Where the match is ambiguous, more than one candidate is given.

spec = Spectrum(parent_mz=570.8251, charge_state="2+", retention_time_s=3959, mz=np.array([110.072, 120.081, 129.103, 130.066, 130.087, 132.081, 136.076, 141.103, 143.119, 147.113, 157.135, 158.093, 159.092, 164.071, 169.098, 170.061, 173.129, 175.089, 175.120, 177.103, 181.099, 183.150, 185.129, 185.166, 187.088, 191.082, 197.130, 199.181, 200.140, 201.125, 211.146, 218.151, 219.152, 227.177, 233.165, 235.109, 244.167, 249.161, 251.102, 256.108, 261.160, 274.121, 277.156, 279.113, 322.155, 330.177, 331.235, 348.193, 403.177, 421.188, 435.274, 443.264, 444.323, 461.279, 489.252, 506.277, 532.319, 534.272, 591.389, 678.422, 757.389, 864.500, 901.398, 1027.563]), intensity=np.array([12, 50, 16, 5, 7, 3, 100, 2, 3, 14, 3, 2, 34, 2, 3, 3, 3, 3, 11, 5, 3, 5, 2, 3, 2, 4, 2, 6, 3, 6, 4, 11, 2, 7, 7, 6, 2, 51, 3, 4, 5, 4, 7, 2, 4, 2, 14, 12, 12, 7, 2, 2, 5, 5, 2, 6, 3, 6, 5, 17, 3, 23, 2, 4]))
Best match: LYWSFILAK - secure, 99%
Molecular formula: C59H85N11O12; Calculated monoisotopic mass: 1139.6379 Da; Mass error: -2.0 ppm; Matched intensity: 80%; Cleavages seen: 8 of 8; Measured neutral mass: 1139.636 Da; Order not shown by the fragments: none
Peak identities: 120.081 -> imm F, 129.103 -> y1-H2O, 130.087 -> y1-NH3, 136.076 -> imm Y, 147.113 -> y1, 157.135 -> internal LA-CO, 159.092 -> imm W, 185.129 -> internal LA, 199.181 -> internal IL-CO, 200.140 -> y2-H2O, 201.125 -> y2-NH3, 218.151 -> y2, 227.177 -> internal IL, 233.165 -> internal FI-CO, 235.109 -> internal SF, 249.161 -> a2, 256.108 -> internal WS-H2O, 261.160 -> internal FI, 274.121 -> internal WS, 277.156 -> b2, 331.235 -> y3, 348.193 -> internal SFI, 403.177 -> internal WSF-H2O, 421.188 -> internal WSF, 444.323 -> y4, 461.279 -> internal SFIL, 534.272 -> internal WSFI, 591.389 -> y5, 678.422 -> y6, 864.500 -> y7, 1027.563 -> y8

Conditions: The protease here was trypsin. MS/MS fragmentation: HCD.